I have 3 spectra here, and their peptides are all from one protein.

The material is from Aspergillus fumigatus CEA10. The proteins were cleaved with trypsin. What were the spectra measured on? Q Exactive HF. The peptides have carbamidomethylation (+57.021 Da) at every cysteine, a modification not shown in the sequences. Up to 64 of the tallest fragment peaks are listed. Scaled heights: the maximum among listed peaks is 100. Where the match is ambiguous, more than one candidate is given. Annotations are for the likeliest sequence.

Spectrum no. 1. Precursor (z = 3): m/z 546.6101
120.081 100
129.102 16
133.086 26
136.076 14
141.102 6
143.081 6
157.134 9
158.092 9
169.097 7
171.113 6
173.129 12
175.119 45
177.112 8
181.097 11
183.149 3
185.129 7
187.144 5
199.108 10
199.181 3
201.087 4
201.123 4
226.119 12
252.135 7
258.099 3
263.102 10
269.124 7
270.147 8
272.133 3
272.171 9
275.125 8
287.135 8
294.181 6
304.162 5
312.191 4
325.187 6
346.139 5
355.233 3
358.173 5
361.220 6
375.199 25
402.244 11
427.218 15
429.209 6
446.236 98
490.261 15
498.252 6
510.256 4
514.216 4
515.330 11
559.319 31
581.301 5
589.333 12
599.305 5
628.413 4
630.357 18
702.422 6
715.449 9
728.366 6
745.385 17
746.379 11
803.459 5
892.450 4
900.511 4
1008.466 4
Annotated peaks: 175.119 y1; 304.162 y2; 375.199 y3; 446.236 y4; 559.319 y5; 630.357 y6; 745.385 y7; 892.450 y8; 169.097 b2; 270.147 b3; 498.252 b5; 599.305 b6; 746.379 b7; 1008.466 b9; 158.092 y1-NH3; 287.135 y2-NH3; 358.173 y3-NH3; 429.209 y4-NH3; 252.135 b3-H2O; 728.366 b7-H2O; 141.102 a2; 143.081 AA internal; 157.134 AI-CO internal; 171.113 PT-CO internal; 181.097 PT-H2O internal; 185.129 AI internal; 199.108 PT internal; 201.087 AE internal; 263.102 FD internal; 294.181 PTI-H2O internal; 312.191 PTI internal; 427.218 PTID internal; 120.081 imm(F)
Candidates:
1) APTIDTFFDAIAAER: 99%
Probably mixed in: KVPQVSTPTLVEVSR, charge 3, m/z 547.32; its peaks: 361.220 y3; 490.261 y4; 589.333 y5; 803.459 y7; 900.511 y8

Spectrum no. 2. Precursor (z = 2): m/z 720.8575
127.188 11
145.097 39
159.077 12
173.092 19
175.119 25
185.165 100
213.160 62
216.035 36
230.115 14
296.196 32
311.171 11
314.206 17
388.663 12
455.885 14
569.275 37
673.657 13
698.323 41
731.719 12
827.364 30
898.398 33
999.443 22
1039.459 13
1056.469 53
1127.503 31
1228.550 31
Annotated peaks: 175.119 y1; 569.275 y5; 698.323 y6; 827.364 y7; 898.398 y8; 999.443 y9; 1056.469 y10; 1127.503 y11; 1228.550 y12; 213.160 b2; 314.206 b3; 296.196 b3-H2O; 185.165 a2; 145.097 TA-CO internal; 159.077 GT internal; 173.092 TA internal
Candidates:
1) VLTAGTAEEGHAER: 99%

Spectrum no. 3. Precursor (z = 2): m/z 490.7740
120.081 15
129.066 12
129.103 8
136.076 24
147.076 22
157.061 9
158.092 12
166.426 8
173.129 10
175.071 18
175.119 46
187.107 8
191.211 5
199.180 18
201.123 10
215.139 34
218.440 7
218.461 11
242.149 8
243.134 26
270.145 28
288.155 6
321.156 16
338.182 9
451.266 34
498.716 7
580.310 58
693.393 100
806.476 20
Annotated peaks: 175.119 y1; 338.182 y2; 451.266 y3; 580.310 y4; 693.393 y5; 806.476 y6; 175.071 b2; 288.155 b3; 158.092 y1-NH3; 321.156 y2-NH3; 157.061 b2-H2O; 270.145 b3-H2O; 147.076 a2; 173.129 SI-CO internal; 201.123 SI internal; 215.139 LE-CO internal; 243.134 LE internal; 136.076 imm(Y)
Candidates:
1) SSILELYR: 99%

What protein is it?
Nephrocystin 3-like N-terminal domain-containing protein (KXV57_000471, A0A9P8N8D5).